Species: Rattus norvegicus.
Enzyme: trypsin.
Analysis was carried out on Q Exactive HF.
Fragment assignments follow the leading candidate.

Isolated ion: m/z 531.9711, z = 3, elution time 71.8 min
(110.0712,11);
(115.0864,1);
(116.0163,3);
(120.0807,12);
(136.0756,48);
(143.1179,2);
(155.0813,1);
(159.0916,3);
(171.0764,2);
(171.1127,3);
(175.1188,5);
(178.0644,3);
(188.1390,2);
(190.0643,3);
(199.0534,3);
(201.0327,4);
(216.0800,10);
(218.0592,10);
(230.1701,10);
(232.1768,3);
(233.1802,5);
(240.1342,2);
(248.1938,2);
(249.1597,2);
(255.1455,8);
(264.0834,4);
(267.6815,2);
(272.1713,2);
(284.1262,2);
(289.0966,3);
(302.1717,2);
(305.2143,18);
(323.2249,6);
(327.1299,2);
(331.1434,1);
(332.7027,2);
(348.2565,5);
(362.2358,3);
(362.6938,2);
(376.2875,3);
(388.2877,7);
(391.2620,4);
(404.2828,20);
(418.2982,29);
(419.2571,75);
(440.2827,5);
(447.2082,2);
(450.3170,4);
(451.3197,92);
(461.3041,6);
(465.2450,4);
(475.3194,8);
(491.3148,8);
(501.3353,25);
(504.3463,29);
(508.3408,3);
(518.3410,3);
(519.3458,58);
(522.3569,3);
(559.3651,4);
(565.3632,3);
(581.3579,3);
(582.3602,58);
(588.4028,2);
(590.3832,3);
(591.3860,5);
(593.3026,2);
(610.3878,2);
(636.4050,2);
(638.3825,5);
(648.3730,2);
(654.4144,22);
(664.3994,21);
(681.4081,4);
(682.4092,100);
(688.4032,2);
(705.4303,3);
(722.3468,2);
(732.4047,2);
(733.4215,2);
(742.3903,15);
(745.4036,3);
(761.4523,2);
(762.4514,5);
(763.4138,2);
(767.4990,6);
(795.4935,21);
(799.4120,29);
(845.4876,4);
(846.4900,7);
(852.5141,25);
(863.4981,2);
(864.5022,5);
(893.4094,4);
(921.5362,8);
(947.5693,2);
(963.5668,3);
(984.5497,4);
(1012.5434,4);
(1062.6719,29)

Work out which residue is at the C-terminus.
K = lysine.

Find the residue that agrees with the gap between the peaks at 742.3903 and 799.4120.
The spacing comes out at 57.0217. That corresponds to glycine (G), residue mass 57.0215.

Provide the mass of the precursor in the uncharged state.
1592.891 Da, where the mass equals 3 times (m/z − 1.00728).

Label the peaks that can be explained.
136.0756: Imm-Y; 143.1179: internal-LG-CO; 171.1127: internal-LG; 190.0643: internal-GC[Carbamidomethyl]-CO; 218.0592: internal-GC[Carbamidomethyl]; 305.2143: cleaved tag; 331.1434: internal-LGC[Carbamidomethyl]; 418.2982: b1; 451.3197: y1; 501.3353: b2-H2O; 519.3458: b2; 582.3602: y2; 654.4144: a3; 664.3994: b3-H2O; 682.4092: b3; 742.3903: y3; 767.4990: a4; 795.4935: b4; 799.4120: y4; 852.5141: b5; 984.5497: a6; 1012.5434: b6

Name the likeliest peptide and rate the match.
[TMTpro]-LTYLGC[Carbamidomethyl]MK[TMTpro]
Conf.: 99%

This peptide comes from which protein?
RAB GTPase activating protein 1-like (Rabgap1l, A0A8I6AXS5), residues 134 to 141.

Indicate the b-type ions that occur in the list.
b1, b2, b3, b4, b5 and b6.

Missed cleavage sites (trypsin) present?
Count: 0.